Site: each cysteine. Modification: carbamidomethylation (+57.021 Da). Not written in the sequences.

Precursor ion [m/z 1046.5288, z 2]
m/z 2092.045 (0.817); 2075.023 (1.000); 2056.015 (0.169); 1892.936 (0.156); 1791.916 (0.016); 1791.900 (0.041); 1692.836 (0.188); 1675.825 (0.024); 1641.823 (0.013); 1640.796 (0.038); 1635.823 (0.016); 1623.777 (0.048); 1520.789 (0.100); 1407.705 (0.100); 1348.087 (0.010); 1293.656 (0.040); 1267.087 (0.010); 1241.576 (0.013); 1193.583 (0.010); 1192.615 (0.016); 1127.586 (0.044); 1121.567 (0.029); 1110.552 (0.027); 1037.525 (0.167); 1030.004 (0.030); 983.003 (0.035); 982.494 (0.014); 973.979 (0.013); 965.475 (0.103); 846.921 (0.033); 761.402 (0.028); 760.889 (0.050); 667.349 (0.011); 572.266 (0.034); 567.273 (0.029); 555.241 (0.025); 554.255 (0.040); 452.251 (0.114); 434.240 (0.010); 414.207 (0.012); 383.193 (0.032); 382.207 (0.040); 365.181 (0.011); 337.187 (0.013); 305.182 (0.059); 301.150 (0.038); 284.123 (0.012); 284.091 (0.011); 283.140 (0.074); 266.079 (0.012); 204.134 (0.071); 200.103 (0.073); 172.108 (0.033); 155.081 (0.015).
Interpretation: QATVGDINTARPGMLDFTGK
How sure: very strong
Alternative assignments: none
Mods: none | Chemical formula: C89H146N26O30S | Theoretical neutral mass: 2091.0419 Da | Intensity explained: 67% | Backbone bonds with an ion: 15 of 19 | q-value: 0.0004 | Protein's organism: Nematostella vectensis | Neutral mass: 2091.043 Da | Order not shown by the fragments: P12-L15, G19-K20
Fragment annotation: 2092.05 prec, 1692.84 y16, 1037.53 prec-H2O(2+), 1892.94 y18, 452.25 y4, 965.48 y9, 1407.71 y13, 1520.79 y14, 283.14 b3-H2O, 200.10 b2, 204.13 y2, 305.18 y3, 760.89 y14(2+), 1623.78 b16-NH3, 1127.59 b11, 1791.90 y17, 554.26 b6-H2O, 1293.66 y12, 382.21 b4-H2O, 301.15 b3, 1640.80 b16, 572.27 b6, 846.92 y16(2+), 172.11 a2, 383.19 b4-NH3, 1121.57 y10, 567.27 y5, 1110.55 b11-NH3, 555.24 b6-NH3, 1675.83 y16-NH3, 1635.82 y15, 1192.62 y11, 155.08 PG internal, 982.49 y19(2+), 973.98 y19-NH3(2+), 284.12 b3-NH3, 667.35 b7-H2O, 434.24 y4-H2O

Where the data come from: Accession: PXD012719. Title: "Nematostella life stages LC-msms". Origin (species): Nematostella vectensis. Proteins were proteolysed with trypsin. Run on Q Exactive. Where isotope peaks gave a fragment's charge, it was converted to its singly charged m/z.